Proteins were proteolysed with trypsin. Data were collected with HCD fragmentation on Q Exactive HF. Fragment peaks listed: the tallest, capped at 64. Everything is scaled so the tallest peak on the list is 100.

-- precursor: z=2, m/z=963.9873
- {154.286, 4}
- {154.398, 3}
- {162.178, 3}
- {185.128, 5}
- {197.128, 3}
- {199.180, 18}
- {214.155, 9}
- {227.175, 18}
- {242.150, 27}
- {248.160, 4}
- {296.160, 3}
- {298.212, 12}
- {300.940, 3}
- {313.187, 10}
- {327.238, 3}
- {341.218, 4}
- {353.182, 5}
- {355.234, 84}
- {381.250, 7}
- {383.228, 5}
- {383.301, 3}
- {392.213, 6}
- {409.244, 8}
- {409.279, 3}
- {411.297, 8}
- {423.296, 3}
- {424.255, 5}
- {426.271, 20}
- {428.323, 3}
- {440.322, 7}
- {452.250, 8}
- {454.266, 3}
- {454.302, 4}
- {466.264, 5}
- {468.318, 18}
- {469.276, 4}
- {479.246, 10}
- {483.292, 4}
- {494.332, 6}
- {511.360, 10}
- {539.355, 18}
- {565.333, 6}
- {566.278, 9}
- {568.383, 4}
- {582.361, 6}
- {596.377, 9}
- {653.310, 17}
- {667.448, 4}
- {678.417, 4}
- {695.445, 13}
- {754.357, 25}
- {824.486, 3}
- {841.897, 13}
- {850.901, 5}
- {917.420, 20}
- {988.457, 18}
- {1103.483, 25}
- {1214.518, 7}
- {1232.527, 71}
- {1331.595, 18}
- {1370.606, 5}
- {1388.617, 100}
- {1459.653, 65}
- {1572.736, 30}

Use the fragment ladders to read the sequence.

Precursor neutral mass is 1925.960 Da (m/z 963.9873, charge state 2+).

In the y series, reading runs from the C-terminus and begins at water plus a proton (19.018):
y2 248.160: +229.142 = tentatively K + T, order unknown
y4 392.213: +144.053 = tentatively G + S, order unknown
y5 479.246: +87.033 = S
y6 566.278: +87.032 = S
y7 653.310: +87.032 = S
y8 754.357: +101.047 = T
y9 917.420: +163.063 = Y
y10 988.457: +71.037 = A
y11 1103.483: +115.026 = D
y12 1232.527: +129.044 = E
y13 1331.595: +99.068 = V
y14 1388.617: +57.022 = G
y15 1459.653: +71.036 = A
y16 1572.736: +113.083 = L/I
MH+ minus the last y ion: 354.23 = residues not identified by this step

Starting from a proton (1.007), the b series reads from the N-terminus:
b2 227.175: +226.168 = a gap consistent with L/I + L/I
b3 355.234: +128.059 = Q
b4 468.318: +113.084 = L/I
b5 539.355: +71.037 = A
b6 596.377: +57.022 = G
b7 695.445: +99.068 = V
b8 824.486: +129.041 = E

Partial sequence: [226.168]QLAGVEDAYTSSS[144.053][229.142]. I and L are not distinguished.

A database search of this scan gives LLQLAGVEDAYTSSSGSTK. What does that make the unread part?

Gap 226.168 -> LL (226.168)
Gap 144.053 -> GS (144.053)
Gap 229.142 -> TK (229.143)
The peptide's calculated mass is 1925.958 Da.

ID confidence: 99%
Interpreted peaks: 185.128 -> LA internal; 199.180 -> a2; 214.155 -> LQ-CO internal; 227.175 -> b2; 242.150 -> LQ internal; 248.160 -> y2; 313.187 -> QLA internal; 327.238 -> a3; 341.218 -> LAGV internal; 355.234 -> b3; 392.213 -> y4; 426.271 -> LQLA internal; 440.322 -> a4; 468.318 -> b4; 479.246 -> y5; 511.360 -> a5; 539.355 -> b5; 566.278 -> y6; 568.383 -> a6; 596.377 -> b6; 653.310 -> y7; 667.448 -> a7; 678.417 -> b7-NH3; 695.445 -> b7; 754.357 -> y8; 824.486 -> b8; 841.897 -> y17-H2O^2+; 850.901 -> y17^2+; 917.420 -> y9; 988.457 -> y10; 1103.483 -> y11; 1214.518 -> y12-H2O; 1232.527 -> y12; 1331.595 -> y13; 1370.606 -> y14-H2O; 1388.617 -> y14; 1459.653 -> y15; 1572.736 -> y16